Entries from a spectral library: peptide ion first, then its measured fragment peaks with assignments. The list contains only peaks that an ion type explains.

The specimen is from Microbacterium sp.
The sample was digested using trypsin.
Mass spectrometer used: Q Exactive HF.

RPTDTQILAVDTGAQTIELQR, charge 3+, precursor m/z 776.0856
1) <mz>171.11</mz><i>8.8</i> int(AV)
2) <mz>175.12</mz><i>52.6</i> y1+
3) <mz>212.10</mz><i>8.1</i> int(TQ-H2O)
4) <mz>217.08</mz><i>8.5</i> int(TD)
5) <mz>230.11</mz><i>13.1</i> int(TQ)
6) <mz>286.14</mz><i>9.0</i> b5++
7) <mz>303.18</mz><i>26.9</i> y2+
8) <mz>416.26</mz><i>24.6</i> y3+
9) <mz>545.30</mz><i>40.2</i> y4+
10) <mz>658.39</mz><i>38.1</i> y5+
11) <mz>699.34</mz><i>57.1</i> b6+
12) <mz>759.44</mz><i>66.0</i> y6+
13) <mz>784.43</mz><i>11.3</i> a7+
14) <mz>812.43</mz><i>100.0</i> b7+
15) <mz>870.47</mz><i>10.4</i> y7-NH3+
16) <mz>887.49</mz><i>43.7</i> y7+
17) <mz>925.51</mz><i>38.6</i> b8+
18) <mz>958.53</mz><i>34.2</i> y8+
19) <mz>996.55</mz><i>83.7</i> b9+
20) <mz>1015.55</mz><i>43.6</i> y9+
21) <mz>1095.61</mz><i>36.7</i> b10+
22) <mz>1116.60</mz><i>36.9</i> y10+
23) <mz>1210.63</mz><i>14.9</i> b11+
24) <mz>1213.63</mz><i>9.4</i> y11-H2O+
25) <mz>1231.62</mz><i>50.0</i> y11+
26) <mz>1330.70</mz><i>10.1</i> y12+
Assignment confidence: very strong

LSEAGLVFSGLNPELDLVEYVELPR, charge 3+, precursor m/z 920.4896
1) <mz>199.11</mz><i>11.6</i> int(PE-CO)
2) <mz>201.12</mz><i>11.9</i> b2+
3) <mz>212.10</mz><i>6.1</i> int(NP)
4) <mz>213.16</mz><i>4.6</i> int(LV)
5) <mz>227.10</mz><i>36.6</i> int(PE)
6) <mz>229.12</mz><i>16.1</i> int(LD)
7) <mz>242.15</mz><i>6.4</i> int(AGL)
8) <mz>255.15</mz><i>16.6</i> y2-NH3+
9) <mz>272.17</mz><i>62.1</i> y2+
10) <mz>288.12</mz><i>6.0</i> int(SEA)
11) <mz>312.15</mz><i>6.7</i> b3-H2O+
12) <mz>340.19</mz><i>11.0</i> int(PEL)
13) <mz>341.15</mz><i>5.2</i> int(NPE)
14) <mz>341.22</mz><i>4.3</i> int(AGLV)
15) <mz>342.20</mz><i>4.1</i> int(LDL)
16) <mz>372.19</mz><i>5.5</i> int(SGLN)
17) <mz>385.26</mz><i>47.9</i> y3+
18) <mz>392.18</mz><i>5.8</i> int(VEY)
19) <mz>440.21</mz><i>20.7</i> b5-H2O+
20) <mz>455.21</mz><i>49.6</i> int(PELD)
21) <mz>458.22</mz><i>10.5</i> b5+
22) <mz>514.30</mz><i>32.6</i> y4+
23) <mz>553.30</mz><i>9.9</i> b6-H2O+
24) <mz>568.30</mz><i>7.7</i> int(PELDL)
25) <mz>571.31</mz><i>15.5</i> b6+
26) <mz>613.37</mz><i>29.9</i> y5+
27) <mz>642.38</mz><i>6.5</i> a7+
28) <mz>652.36</mz><i>7.4</i> b7-H2O+
29) <mz>667.37</mz><i>4.1</i> int(PELDLV)
30) <mz>670.38</mz><i>14.9</i> b7+
31) <mz>776.43</mz><i>51.3</i> y6+
32) <mz>817.44</mz><i>5.9</i> b8+
33) <mz>887.47</mz><i>7.1</i> y7-H2O+
34) <mz>905.47</mz><i>100.0</i> y7+
35) <mz>943.48</mz><i>4.1</i> b10-H2O+
36) <mz>961.50</mz><i>5.3</i> b10+
37) <mz>1004.54</mz><i>66.3</i> y8+
38) <mz>1074.58</mz><i>8.1</i> b11+
39) <mz>1117.62</mz><i>17.6</i> y9+
40) <mz>1170.62</mz><i>4.6</i> b12-H2O+
41) <mz>1188.63</mz><i>17.8</i> b12+
42) <mz>1232.65</mz><i>31.8</i> y10+
43) <mz>1345.74</mz><i>19.7</i> y11+
44) <mz>1571.83</mz><i>20.5</i> y13+
Assignment confidence: very strong

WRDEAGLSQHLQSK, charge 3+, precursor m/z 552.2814
1) <mz>129.10</mz><i>51.8</i> y1-H2O+
2) <mz>130.09</mz><i>21.1</i> y1-NH3+
3) <mz>147.11</mz><i>26.8</i> y1+
4) <mz>216.10</mz><i>6.1</i> int(SQ)
5) <mz>216.13</mz><i>10.3</i> y2-H2O+
6) <mz>234.14</mz><i>33.5</i> y2+
7) <mz>251.15</mz><i>6.5</i> int(HL)
8) <mz>353.16</mz><i>7.2</i> int(SQH)
9) <mz>362.20</mz><i>22.3</i> y3+
10) <mz>466.24</mz><i>8.0</i> int(LSQH)
11) <mz>475.29</mz><i>25.7</i> y4+
12) <mz>587.26</mz><i>10.7</i> b4+
13) <mz>612.34</mz><i>36.9</i> y5+
14) <mz>715.32</mz><i>100.0</i> b6+
15) <mz>723.38</mz><i>6.8</i> y6-NH3+
16) <mz>800.41</mz><i>27.9</i> a7+
17) <mz>827.44</mz><i>27.9</i> y7+
18) <mz>828.40</mz><i>45.0</i> b7+
19) <mz>897.41</mz><i>9.6</i> b8-H2O+
20) <mz>915.43</mz><i>10.1</i> b8+
21) <mz>1043.49</mz><i>39.7</i> b9+
Assignment confidence: very strong

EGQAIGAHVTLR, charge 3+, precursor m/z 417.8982
1) <mz>101.07</mz><i>41.3</i> Q immonium
2) <mz>102.06</mz><i>17.0</i> a1+
3) <mz>110.07</mz><i>84.0</i> H immonium
4) <mz>112.09</mz><i>2.0</i> R-NH3 immonium
5) <mz>129.07</mz><i>16.6</i> int(GA)
6) <mz>157.13</mz><i>39.5</i> int(AI-CO)
7) <mz>158.09</mz><i>3.7</i> y1-NH3+
8) <mz>159.08</mz><i>2.9</i> a2+
9) <mz>169.06</mz><i>49.0</i> b2-H2O+
10) <mz>171.11</mz><i>6.8</i> int(IG)
11) <mz>175.12</mz><i>27.2</i> y1+
12) <mz>181.11</mz><i>2.6</i> int(AH-CO)
13) <mz>185.13</mz><i>7.4</i> int(AI)
14) <mz>186.09</mz><i>38.8</i> int(GQ)
15) <mz>187.07</mz><i>2.4</i> b2+
16) <mz>209.10</mz><i>16.9</i> int(AH)
17) <mz>209.14</mz><i>7.0</i> int(HV-CO)
18) <mz>237.13</mz><i>7.5</i> int(HV)
19) <mz>242.15</mz><i>8.4</i> int(AIG)
20) <mz>257.12</mz><i>8.2</i> int(GQA)
21) <mz>266.12</mz><i>26.6</i> int(GAH)
22) <mz>288.20</mz><i>3.3</i> y2+
23) <mz>297.12</mz><i>100.0</i> b3-H2O+
24) <mz>313.19</mz><i>18.7</i> y5++
25) <mz>348.71</mz><i>2.1</i> y6++
26) <mz>365.19</mz><i>6.2</i> int(GAHV)
27) <mz>368.16</mz><i>16.2</i> b4-H2O+
28) <mz>377.22</mz><i>16.4</i> y7++
29) <mz>389.25</mz><i>42.3</i> y3+
30) <mz>433.77</mz><i>2.7</i> y8++
31) <mz>469.28</mz><i>3.0</i> y9++
32) <mz>488.32</mz><i>62.7</i> y4+
33) <mz>625.38</mz><i>23.9</i> y5+
34) <mz>696.41</mz><i>5.2</i> y6+
35) <mz>753.44</mz><i>41.7</i> y7+
36) <mz>866.53</mz><i>3.1</i> y8+
Assignment confidence: very strong